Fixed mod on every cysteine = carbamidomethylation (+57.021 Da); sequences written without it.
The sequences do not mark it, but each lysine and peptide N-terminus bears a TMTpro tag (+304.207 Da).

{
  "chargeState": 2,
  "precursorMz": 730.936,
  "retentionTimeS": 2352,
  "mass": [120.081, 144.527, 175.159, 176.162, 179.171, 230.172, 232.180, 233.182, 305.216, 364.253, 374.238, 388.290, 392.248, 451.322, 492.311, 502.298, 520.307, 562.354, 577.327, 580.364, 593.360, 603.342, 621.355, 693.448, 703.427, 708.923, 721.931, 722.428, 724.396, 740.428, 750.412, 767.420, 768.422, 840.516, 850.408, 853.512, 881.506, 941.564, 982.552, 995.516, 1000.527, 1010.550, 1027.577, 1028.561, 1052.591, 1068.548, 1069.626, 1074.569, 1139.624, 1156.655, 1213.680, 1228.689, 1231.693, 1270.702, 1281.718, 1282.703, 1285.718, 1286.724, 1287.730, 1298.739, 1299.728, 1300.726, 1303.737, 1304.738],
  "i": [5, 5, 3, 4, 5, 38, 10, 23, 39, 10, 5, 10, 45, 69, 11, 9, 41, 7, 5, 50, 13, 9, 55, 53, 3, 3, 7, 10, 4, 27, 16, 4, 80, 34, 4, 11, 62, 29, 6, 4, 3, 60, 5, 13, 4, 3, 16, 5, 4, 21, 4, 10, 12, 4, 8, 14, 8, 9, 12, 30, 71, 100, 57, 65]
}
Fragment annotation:
* 768.422 = b4
* 451.322 = y1
* 881.506 = b5
* 1010.550 = b6
* 621.355 = b3
* 693.448 = y3
* 580.364 = y2
* 392.248 = b1
* 520.307 = b2
* 305.216 = tag ion
* 840.516 = y4
* 941.564 = y5
* 740.428 = a4
* 750.412 = b4-18
* 1069.626 = y6
* 593.360 = a3
* 853.512 = a5
* 492.311 = a2
* 722.428 = precursor-17^2
* 364.253 = a1
* 603.342 = b3-18
* 502.298 = b2-18
* 562.354 = y2-18
* 721.931 = precursor-18^2
* 982.552 = a6
* 120.081 = imm(F)
* 1052.591 = y6-17
Top candidate: SQTFLEK
Certainty: confident, 99%
Mods: only the fixed ones; Formula: C54[13C]14H111N11[15N]4O19; Theoretical neutral mass: 1459.8532 Da; Matched intensity: 57%; Backbone bonds with an ion: 6 of 6; Species: Homo sapiens; Neutral mass: 1459.857 Da; Stretches of unproven order: none

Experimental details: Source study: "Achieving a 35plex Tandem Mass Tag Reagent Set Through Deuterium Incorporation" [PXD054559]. Taxonomy: Homo sapiens. Sample conditions: material: cells. Protein cleavage by trypsin. For these spectra the fragmentation method was HCD.